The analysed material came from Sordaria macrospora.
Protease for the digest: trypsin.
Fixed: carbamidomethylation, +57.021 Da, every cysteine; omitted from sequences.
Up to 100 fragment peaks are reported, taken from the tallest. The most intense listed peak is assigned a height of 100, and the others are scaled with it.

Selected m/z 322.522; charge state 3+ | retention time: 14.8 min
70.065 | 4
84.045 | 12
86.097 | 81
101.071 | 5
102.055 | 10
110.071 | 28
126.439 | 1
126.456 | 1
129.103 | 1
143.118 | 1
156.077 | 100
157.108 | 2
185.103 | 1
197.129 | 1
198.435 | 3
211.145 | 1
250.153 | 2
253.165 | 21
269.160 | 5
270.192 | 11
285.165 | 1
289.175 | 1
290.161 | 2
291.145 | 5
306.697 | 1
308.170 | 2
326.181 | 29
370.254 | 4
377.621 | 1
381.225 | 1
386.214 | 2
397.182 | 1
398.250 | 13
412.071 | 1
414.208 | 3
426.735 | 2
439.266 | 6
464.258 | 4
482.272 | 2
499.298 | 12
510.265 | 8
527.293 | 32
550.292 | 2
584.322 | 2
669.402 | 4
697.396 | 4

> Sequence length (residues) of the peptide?
8 residues.

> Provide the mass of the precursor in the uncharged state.
Neutral mass = 3 × (m/z − 1.00728) = 964.544 Da.

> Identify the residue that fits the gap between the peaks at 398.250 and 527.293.
The difference is 129.043, which corresponds to glutamate (E), residue mass 129.043.

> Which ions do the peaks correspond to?
y1 +H: 156.077
y2 +L: 269.160
y3 +G: 326.181
y4 +L: 439.266
y7^2 +RQE: 426.735
b2 +LR: 270.192
b3 +Q: 398.250
b4 +E: 527.293
b6 +LG: 697.396
y3-H2O: 308.170
y5-H2O: 550.292
b2-NH3: 253.165
b3-NH3: 381.225
b4-NH3: 510.265
a3: 370.254
a4: 499.298
a6: 669.402
int(RQ): 285.165
int(RQE): 414.208
imm E-H2O: 84.045
imm L/I: 86.097
imm Q: 101.071
imm E: 102.055
imm H: 110.071

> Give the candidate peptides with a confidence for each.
{"LRQELGLH": "secure, 99%"}

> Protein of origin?
Peptidase A1 domain-containing protein (SMACR_07843, A0A8S8ZLD4), residues 22 to 29.